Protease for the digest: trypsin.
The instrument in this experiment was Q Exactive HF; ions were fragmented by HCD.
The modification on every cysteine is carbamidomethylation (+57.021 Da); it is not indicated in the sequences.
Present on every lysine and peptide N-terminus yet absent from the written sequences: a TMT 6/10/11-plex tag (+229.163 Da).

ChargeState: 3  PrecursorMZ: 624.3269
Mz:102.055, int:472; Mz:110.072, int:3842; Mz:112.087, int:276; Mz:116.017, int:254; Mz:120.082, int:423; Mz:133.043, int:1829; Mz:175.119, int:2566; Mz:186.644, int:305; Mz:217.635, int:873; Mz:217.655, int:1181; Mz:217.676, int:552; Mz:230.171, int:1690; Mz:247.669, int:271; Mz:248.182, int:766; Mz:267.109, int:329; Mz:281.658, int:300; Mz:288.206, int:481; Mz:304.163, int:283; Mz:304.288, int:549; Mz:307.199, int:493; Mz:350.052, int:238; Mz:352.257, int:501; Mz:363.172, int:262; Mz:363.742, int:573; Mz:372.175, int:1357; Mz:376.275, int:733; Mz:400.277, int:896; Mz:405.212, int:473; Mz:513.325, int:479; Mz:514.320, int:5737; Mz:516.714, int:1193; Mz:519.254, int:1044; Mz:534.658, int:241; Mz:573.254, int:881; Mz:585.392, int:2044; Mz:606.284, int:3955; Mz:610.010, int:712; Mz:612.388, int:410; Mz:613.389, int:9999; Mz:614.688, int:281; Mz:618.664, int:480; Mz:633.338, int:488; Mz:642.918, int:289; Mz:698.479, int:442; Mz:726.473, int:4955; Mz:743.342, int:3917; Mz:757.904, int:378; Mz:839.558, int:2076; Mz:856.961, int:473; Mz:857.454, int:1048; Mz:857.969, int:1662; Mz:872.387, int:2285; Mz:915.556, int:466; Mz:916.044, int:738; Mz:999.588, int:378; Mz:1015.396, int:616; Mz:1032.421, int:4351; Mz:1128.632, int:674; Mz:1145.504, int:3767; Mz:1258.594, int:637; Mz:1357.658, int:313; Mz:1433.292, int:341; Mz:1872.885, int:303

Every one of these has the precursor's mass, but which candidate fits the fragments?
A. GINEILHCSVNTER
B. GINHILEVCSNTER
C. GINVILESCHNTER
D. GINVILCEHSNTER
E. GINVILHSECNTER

D

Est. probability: 99%
Labelled peaks:
b4+	613.389
b3+	514.320
b5+	726.473
y8+	1032.421
y5+	606.284
y6+	743.342
H immonium	110.072
y9+	1145.504
y1+	175.119
y7+	872.387
b6+	839.558
a4+	585.392
C(cam) immonium	133.043
whole tag	230.171
y6++	372.175
y8++	516.714
y4+	519.254
b2+	400.277
y9++	573.254
b8+	1128.632
y10+	1258.594
y8-NH3+	1015.396
y3+	405.212
E immonium	102.055
a5+	698.479
b7+	999.588
EH internal	267.109
y11+	1357.658
y2+	304.163
R-NH3 immonium	112.087
y6-H2O++	363.172